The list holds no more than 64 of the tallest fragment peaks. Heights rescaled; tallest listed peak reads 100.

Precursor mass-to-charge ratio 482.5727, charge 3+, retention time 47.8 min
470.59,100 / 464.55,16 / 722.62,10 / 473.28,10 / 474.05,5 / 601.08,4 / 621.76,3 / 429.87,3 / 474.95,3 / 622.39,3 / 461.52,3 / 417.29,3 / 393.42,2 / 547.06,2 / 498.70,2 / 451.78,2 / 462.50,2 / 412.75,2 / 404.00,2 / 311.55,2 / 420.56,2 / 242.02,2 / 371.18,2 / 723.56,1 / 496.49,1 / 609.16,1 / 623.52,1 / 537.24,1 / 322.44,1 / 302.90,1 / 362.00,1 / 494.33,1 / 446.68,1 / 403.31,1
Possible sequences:
1. ELTM[Oxidation]LGYGTMVSK [50%]
Precursor neutral mass: 1444.696 Da
Assignments:
* 464.55 = y4
* 473.28 = b4-H2O
* 622.39 = y6
* 393.42 = y7^2
* 623.52 = y6 iso1

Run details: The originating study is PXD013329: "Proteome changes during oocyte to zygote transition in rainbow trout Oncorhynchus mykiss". Species sampled: Oncorhynchus mykiss. Sample conditions: material: egg; extract: 1% SDS lysate, in-gel trypsin digest. Cleavage enzyme: trypsin. The measurements used LTQ Orbitrap Elite as the mass spectrometer and CID for fragmentation. Low-resolution MS/MS; allow 0.5 m/z on fragment masses.